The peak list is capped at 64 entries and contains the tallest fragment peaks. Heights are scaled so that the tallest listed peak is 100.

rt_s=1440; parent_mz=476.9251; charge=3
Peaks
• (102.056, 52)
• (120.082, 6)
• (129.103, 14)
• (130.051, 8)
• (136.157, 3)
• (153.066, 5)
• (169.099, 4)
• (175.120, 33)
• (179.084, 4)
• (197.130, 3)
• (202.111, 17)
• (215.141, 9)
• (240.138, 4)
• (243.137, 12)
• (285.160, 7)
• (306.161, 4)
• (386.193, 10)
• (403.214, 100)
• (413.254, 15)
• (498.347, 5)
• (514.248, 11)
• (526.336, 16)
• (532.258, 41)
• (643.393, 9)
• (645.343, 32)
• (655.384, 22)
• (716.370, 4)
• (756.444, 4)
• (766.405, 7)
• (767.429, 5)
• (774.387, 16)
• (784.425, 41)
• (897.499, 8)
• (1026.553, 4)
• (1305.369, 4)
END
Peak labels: y1+ +R = 175.120, y2+ +M = 306.161, y3+ +P = 403.214, y3++ = 202.111, y4+ +E = 532.258, y5+ +L = 645.343, y6+ +E = 774.387, b4+ = 413.254, b5+ +L = 526.336, b6+ +E = 655.384, b7+ +E = 784.425, b9+ +LE = 1026.553, y4-H2O+ = 514.248, b2-NH3+ = 240.138, b2-H2O++ = 120.082, int. LE-CO = 215.141, int. LE = 243.137, imm. E = 102.056
Top hit: KQGVLEELEPMR 0.99
Mods: none; Molecular formula: C61H105N17O20S; Monoisotopic mass: 1427.7442 Da; Precursor mass error: +6.4 ppm; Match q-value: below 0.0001; From protein: Lon protease (lon, A0A4P6HRY7); Observed mass: 1427.753 Da; Order not fixed by the main ion series: K1-V4

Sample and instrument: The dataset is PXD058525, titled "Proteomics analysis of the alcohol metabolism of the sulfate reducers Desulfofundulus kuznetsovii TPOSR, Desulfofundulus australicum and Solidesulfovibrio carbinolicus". The proteins underwent trypsin digestion. Mass spectrometer Orbitrap Exploris 480, fragmentation HCD.